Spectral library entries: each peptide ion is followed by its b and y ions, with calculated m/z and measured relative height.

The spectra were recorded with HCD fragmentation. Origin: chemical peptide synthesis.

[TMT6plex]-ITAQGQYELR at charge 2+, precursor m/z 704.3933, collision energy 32
175.119 72 y1
288.203 100 y2
343.254 70 b1
417.246 3 y3
444.302 29 b2
515.339 27 b3
580.309 4 y4
643.398 28 b4
700.419 9 b5
765.389 14 y6
828.478 37 b6
893.448 10 y7
991.541 11 b7
1065.532 37 y9
1120.584 29 b8
1233.668 10 b9

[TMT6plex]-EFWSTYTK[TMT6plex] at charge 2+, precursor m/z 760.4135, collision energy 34
359.213 100 b1
376.276 46 y1
477.323 42 y2
506.281 70 b2
640.387 32 y3
692.361 39 b3
741.434 34 y4
779.393 27 b4
828.466 67 y5
880.440 20 b5
1014.546 34 y6
1043.504 13 b6
1144.551 11 b7
1161.614 36 y7

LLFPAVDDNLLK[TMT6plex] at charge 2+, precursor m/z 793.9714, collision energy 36
227.175 69 b2
374.244 4 b3
376.276 97 y1
471.297 2 b4
489.360 100 y2
602.444 30 y3
607.353 30 y9++
680.887 9 y10++
716.487 49 y4
831.514 37 y5
946.541 71 y6
1045.609 35 y7
1116.646 22 y8
1213.699 48 y9
1360.767 4 y10

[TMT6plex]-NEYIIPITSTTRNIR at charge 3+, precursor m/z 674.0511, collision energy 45
175.119 26 y1
288.203 4 y2
344.213 19 b1
402.246 5 y3
473.256 94 b2
474.765 1 y8++
558.347 2 y4
579.833 7 y10++
636.319 100 b3
749.403 46 b4
847.474 2 y7
862.487 12 b5
948.522 3 y8
959.540 2 b6
1072.624 2 b7
1158.659 5 y10

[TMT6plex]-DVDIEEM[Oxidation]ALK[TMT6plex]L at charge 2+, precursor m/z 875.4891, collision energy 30
345.197 32 b1
444.266 24 b2
489.360 28 y2
559.292 100 b3
602.444 15 y3
672.377 22 b4
673.481 9 y4
801.419 28 b5
809.942 81 b10++
820.516 8 y5
930.462 21 b6
949.559 8 y6
1077.497 5 b7
1078.602 13 y7
1148.534 9 b8
1191.686 24 y8
1261.618 9 b9
1306.713 7 y9
1405.781 6 y10

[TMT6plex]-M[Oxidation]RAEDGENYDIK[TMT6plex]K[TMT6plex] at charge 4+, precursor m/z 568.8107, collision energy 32
267.157 2 b2++
367.197 3 b4++
367.270 7 y2++
376.276 7 y1
377.206 1 b1
423.812 100 y3++
424.710 42 b5++
481.326 16 y4++
517.742 6 b7++
562.858 15 y5++
574.764 4 b8++
619.879 22 y6++
632.679 8 y12+++
656.295 2 b9++
712.911 76 y8++
713.809 27 b10++
733.534 2 y2
770.425 9 y9++
834.946 2 y10++
848.413 1 b5
870.464 3 y11++
948.980 2 b12++